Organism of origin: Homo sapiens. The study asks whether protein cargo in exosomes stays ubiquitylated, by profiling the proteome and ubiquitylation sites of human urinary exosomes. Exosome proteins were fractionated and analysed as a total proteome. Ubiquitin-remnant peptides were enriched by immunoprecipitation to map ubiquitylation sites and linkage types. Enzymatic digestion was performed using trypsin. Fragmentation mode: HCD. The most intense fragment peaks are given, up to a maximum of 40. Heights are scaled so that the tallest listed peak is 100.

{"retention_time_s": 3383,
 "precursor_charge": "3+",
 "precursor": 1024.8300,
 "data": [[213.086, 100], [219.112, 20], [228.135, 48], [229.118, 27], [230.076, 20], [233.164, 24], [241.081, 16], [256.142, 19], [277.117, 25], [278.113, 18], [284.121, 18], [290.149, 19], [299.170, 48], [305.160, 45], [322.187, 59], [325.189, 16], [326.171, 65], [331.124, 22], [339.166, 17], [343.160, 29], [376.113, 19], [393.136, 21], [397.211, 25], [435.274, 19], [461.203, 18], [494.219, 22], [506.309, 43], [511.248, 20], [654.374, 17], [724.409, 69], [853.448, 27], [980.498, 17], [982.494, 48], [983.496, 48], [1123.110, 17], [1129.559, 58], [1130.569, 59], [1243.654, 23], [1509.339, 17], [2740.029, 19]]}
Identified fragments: y2 at 322.19, y3 at 435.27, y4 at 506.31, y6 at 724.41, y7 at 853.45, y8 at 982.49, y9 at 1129.56, b2 at 229.12, b3 at 343.16, y2-NH3 at 305.16, internal-DAP at 284.12, internal-AFA at 290.15, internal-PDI at 326.17, internal-SNE at 331.12, internal-DNY at 393.14, y8 isotope at 983.50, y9 isotope at 1130.57
Peptide: LDNYDAPDIAN[+0.9840]IAISNELFEEAFAIFR (toss-up, 45%); LDNYDAPDIANIAISN[+0.9840]ELFEEAFAIFR (toss-up, 40%)
The doubt is over which residue is modified.
Source protein: Clathrin heavy chain 1 (CLTC, Q00610)
Species: Homo sapiens
Precursor neutral mass: 3071.468 Da